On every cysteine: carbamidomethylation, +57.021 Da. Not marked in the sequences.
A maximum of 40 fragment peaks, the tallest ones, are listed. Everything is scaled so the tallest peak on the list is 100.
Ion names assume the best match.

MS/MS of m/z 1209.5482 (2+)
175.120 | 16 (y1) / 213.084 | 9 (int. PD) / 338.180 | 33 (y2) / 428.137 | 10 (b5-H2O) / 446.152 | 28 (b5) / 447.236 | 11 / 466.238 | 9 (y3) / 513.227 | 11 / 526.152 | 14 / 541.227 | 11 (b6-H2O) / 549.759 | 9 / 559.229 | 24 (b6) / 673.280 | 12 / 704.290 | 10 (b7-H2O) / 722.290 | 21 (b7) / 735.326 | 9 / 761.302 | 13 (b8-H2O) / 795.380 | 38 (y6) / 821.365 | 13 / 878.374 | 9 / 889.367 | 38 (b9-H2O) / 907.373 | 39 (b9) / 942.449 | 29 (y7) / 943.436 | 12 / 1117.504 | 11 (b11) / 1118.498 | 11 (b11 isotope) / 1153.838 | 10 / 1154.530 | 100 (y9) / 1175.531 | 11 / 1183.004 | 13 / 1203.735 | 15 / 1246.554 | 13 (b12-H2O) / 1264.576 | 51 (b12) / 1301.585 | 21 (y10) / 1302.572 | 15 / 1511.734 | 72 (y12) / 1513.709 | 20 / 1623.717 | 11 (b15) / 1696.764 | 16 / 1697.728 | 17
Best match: GTDGDLYGQPLFPDFPTMQYR
Certainty: probable, 90%
Elemental formula: C110H156N26O34S
Precursor error: -7.4 ppm
Share of listed intensity explained: 74%
Bond coverage: 11 of 20
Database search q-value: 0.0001
Species: Haloferax mediterranei
Neutral mass: 2417.082 Da
Residues the ladder does not order: G1-D5, G8-Q9, P10-L11, P13-D14, P16-M18

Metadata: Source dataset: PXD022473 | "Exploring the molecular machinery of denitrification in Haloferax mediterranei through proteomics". Sample: Haloferax mediterranei ATCC 33500. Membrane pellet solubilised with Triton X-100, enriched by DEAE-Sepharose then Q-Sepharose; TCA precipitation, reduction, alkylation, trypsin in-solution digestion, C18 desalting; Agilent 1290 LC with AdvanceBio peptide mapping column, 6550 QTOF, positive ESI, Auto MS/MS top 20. Digest: trypsin. Tandem mass spectra were obtained by CID.